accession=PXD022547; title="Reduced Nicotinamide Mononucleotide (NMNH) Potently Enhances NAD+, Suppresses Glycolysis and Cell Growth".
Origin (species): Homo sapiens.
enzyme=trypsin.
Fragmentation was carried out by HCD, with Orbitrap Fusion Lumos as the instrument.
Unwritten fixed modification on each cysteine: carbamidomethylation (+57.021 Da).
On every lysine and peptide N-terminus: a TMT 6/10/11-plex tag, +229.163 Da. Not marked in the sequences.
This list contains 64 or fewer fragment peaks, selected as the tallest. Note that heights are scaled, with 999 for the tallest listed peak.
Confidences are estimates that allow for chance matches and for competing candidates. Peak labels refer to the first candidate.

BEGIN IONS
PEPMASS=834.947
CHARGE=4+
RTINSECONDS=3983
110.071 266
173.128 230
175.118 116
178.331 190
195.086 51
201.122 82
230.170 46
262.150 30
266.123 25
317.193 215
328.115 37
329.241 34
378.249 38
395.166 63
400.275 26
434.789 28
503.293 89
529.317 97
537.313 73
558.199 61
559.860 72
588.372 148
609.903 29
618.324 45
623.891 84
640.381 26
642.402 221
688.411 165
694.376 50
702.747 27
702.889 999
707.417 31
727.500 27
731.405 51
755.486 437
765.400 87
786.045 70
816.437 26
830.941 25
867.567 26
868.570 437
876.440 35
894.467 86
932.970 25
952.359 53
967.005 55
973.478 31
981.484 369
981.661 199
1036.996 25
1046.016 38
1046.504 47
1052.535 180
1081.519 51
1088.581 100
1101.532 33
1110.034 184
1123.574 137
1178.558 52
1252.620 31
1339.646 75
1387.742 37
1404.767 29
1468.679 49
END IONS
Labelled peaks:
175.118 y1 +R
317.193 y3 +AA
765.400 y7
1404.767 y13
702.889 y13 2+
981.484 y18 2+
1081.519 y20 2+ +AE
1110.034 y21 2+ +G
1178.558 y22 2+ +H
786.045 y22 3+
329.241 b1 +V
400.275 b2 +A
529.317 b3 +E
642.402 b4 +L
755.486 b5 +L
868.570 b6 +L
981.661 b7 +L
559.860 b8 2+ +H
588.372 b9 2+ +G
623.891 b10 2+ +A
688.411 b11 2+ +E
967.005 b16 2+
1387.742 y13-NH3
694.376 y13-NH3 2+
1036.996 y19-H2O 2+
195.086 HG internal
266.123 HGA internal
395.166 HGAE internal
558.199 PNCAD internal
640.381 PATLTR internal
110.071 immonium H
230.170 whole tag
Putative peptide: VAELLLLHGAEPNCADPATLTRPVHDAAR (high)
Calculated mass: 3335.7611 Da
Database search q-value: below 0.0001
Observed mass: 3335.759 Da